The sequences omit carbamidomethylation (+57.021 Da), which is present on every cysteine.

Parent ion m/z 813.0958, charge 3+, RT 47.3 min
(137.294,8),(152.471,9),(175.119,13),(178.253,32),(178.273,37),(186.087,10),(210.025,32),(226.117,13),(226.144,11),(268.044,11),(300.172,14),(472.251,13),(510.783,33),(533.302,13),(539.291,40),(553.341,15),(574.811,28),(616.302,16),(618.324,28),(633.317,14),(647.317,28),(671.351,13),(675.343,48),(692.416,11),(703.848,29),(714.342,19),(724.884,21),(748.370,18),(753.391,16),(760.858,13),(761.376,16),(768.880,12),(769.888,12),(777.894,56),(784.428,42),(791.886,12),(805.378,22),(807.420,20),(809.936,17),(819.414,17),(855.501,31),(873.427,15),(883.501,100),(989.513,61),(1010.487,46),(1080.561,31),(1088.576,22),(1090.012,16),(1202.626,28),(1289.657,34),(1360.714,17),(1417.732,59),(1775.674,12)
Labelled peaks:
  175.119 y1
  510.783 b10^2
  539.291 b11^2
  574.811 b12^2
  618.324 b13^2
  647.317 y5
  671.351 b7
  675.343 b15^2
  724.884 b16^2
  748.370 y6
  753.391 b17^2
  768.880 y16-H2O^2
  777.894 y16^2
  784.428 b8
  807.420 prec-NH3^3
  809.936 b18^2
  819.414 y7
  855.501 a9
  883.501 b9
  989.513 y9
  1088.576 y10
  1202.626 y12
  1289.657 y13
  1360.714 y14
  1417.732 y15
Possible sequences:
  ARAGESVLVHGASGGVGLATCQIAR - very strong, 99%
Chemical formula: C101H173N35O33S
Theoretical neutral mass: 2436.2656 Da
Error: -0.0 ppm
Intensity explained: 61%
Bonds covered: 14 of 24
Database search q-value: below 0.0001
Source protein: Quinone oxidoreductase (Cryz, P47199)
Order not fixed by the main ion series: A1-V7, C21-A24

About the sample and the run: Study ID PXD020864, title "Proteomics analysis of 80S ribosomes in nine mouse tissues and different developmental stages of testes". Species of origin: Mus musculus. Sample conditions: material: kidney; time: adult; extract: 80S ribosome (monosome) proteins. The protein sample was treated with trypsin for digestion. The spectra come from Orbitrap Fusion Lumos, and fragmentation was by HCD.